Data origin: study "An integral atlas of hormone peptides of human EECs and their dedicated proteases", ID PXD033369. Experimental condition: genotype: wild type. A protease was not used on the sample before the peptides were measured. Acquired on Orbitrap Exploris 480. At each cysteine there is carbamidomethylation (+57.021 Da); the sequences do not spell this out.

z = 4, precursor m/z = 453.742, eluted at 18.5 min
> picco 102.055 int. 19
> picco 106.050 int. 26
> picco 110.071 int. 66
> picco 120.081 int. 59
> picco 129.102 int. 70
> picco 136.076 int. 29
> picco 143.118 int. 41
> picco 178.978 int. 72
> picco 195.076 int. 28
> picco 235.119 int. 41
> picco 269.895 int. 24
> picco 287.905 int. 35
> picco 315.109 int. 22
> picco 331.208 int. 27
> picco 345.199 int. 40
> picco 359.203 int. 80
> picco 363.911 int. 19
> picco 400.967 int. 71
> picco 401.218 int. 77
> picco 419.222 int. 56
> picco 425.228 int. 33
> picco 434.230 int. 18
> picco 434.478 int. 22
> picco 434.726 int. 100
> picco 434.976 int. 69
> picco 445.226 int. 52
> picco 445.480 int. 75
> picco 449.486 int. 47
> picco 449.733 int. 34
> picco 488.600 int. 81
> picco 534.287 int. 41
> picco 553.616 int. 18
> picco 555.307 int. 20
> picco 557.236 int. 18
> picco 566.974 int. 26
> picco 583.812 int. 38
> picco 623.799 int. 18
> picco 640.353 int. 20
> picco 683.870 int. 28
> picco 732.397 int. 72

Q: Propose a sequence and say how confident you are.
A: {"NPHPSLGYKEIRKGES": "confident"}

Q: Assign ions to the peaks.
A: 102.055 [immonium E], 106.050 [y1], 110.071 [immonium H], 136.076 [immonium Y], 195.076 [b2-NH3], 345.199 [y6 2+], 400.967 [y14 4+], 401.218 [y14 4+ isotope], 425.228 [y15 4+], 449.486 [p-NH3 4+], 449.733 [p-NH3 4+ isotope], 488.600 [y13 3+], 534.287 [y14 3+], 555.307 [y9 2+], 583.812 [y10 2+], 640.353 [y11 2+], 683.870 [y12 2+], 732.397 [y13 2+]